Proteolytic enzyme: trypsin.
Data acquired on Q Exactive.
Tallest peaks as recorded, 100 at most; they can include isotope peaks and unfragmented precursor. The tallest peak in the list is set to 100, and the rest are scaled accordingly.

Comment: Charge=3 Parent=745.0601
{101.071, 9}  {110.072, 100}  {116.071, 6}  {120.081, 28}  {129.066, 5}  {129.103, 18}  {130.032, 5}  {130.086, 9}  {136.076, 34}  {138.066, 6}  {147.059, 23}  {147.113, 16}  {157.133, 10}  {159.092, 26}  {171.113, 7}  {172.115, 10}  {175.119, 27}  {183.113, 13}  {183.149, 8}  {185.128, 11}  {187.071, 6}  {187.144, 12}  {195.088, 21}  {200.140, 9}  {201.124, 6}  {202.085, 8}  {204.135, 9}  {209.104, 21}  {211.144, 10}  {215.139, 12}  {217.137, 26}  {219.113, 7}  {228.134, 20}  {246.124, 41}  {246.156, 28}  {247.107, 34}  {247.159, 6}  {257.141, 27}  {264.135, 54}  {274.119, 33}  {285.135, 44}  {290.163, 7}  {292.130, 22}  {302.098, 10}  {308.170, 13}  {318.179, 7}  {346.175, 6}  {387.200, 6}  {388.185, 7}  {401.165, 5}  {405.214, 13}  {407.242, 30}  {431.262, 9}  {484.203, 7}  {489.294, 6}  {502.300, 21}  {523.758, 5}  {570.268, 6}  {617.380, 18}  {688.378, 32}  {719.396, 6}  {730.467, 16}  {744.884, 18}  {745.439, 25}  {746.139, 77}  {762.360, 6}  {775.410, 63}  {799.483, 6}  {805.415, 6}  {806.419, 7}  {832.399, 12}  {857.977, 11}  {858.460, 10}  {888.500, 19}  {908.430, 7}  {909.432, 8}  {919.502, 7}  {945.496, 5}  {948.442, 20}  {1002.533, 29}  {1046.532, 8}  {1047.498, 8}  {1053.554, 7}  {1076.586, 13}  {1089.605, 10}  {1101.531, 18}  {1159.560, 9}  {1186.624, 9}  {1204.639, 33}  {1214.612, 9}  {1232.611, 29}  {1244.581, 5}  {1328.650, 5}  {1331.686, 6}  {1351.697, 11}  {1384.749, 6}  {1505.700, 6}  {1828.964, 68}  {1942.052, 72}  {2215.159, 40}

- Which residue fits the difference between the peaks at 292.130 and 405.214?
  The difference is 113.084, which corresponds to leucine or isoleucine (L/I), residue mass 113.084.

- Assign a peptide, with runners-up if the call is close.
  QYLNSSRPTAINLSWALE(me)R
Estimated confidence: 90%
Close rivals: -

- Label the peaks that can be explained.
  1942.052 (y17), 1828.964 (y16), 775.410 (y6), 264.135 (a2), 136.076 (imm Y), 274.119 (b2-18), 688.378 (y5), 1002.533 (y8), 175.119 (y1), 159.092 (imm W), 292.130 (b2), 502.300 (y4), 888.500 (y7), 1101.531 (b10-17), 405.214 (b3), 832.399 (b7-17), 857.977 (y15(2+)), 431.262 (y3), 101.071 (a1), 1214.612 (b11-17), 318.179 (y2), 388.185 (b3-17), 387.200 (b3-18), 1384.749 (y12), 1328.650 (b12-17)

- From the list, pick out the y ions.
  y1, y2, y3, y4, y5, y6, y7, y8, y12, y15, y16 and y17.

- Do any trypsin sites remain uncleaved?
  No missed cleavages.

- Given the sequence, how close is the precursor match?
  That is an error of -3.0 ppm, since the calculated m/z is 745.0623.